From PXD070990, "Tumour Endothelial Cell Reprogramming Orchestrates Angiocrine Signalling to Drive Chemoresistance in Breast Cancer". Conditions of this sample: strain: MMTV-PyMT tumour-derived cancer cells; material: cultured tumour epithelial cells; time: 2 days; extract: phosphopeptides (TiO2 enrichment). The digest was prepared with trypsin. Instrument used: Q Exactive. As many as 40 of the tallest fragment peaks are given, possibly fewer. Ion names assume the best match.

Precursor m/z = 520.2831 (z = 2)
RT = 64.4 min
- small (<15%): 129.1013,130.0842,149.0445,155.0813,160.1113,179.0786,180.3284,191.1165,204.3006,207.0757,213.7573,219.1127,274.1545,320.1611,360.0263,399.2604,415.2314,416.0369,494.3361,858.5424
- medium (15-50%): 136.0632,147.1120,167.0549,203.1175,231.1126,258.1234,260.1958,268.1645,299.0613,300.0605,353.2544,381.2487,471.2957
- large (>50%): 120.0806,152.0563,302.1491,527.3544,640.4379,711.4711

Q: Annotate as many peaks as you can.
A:
  120.0806 F immonium
  129.1013 y1-H2O
  130.0842 y1-NH3
  147.1120 y1
  155.0813 int. PG
  191.1165 int. FA-CO
  219.1127 int. FA
  231.1126 b2-H3PO4
  260.1958 y2
  268.1645 int. LPG
  302.1491 b3-H3PO4
  381.2487 int. LPGI
  415.2314 b4-H3PO4
  471.2957 p-H3PO4++
  527.3544 y5
  640.4379 y6
  711.4711 y7
  858.5424 y8

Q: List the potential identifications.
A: T[Phospho]FALPGIIK
Chance of being right: 99%
Other candidates: none

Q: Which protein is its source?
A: F-BAR domain only protein 2 (Fcho2, Q3UQN2), residues 289 to 297.

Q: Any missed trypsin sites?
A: No missed sites.

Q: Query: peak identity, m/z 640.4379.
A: m/z 640.4379 is identified as y6, representing the last 6 residues (LPGIIK), charge 1+.